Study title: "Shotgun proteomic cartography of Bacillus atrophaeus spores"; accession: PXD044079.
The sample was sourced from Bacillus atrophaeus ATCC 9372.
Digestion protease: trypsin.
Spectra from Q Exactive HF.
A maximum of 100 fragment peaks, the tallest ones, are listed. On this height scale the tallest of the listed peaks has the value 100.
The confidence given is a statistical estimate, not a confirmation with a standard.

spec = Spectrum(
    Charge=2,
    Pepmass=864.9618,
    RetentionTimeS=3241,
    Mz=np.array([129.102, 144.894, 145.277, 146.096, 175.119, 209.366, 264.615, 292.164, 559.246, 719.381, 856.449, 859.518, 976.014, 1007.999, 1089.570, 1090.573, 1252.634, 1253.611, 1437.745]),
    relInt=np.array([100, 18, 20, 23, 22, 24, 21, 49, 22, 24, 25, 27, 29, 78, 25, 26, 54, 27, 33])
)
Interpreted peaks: 859.518: y9, 1089.570: y11, 1252.634: y12, 1437.745: y14, 719.381: y14^2, 292.164: b2, 129.102: y1-18, 856.449: precursor-17^2, 1090.573: y11 13C
Proposed peptide: YKGKYDDVGVSITGVK
Conf.: 90%
Molecular formula: C78H125N19O25 | Monoisotopic mass: 1727.9094 Da | Mass error: -0.2 ppm | Intensity explained: 56% | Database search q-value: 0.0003 | Source protein: Glycine betaine ABC transporter glycine betaine-binding lipoprotein (BATR1942_20145, A0ABM5M467) | Position in protein: 258-273 | Species: Bacillus atrophaeus | Order not fixed by the main ion series: Y1-K2, G3-K4, V8-K16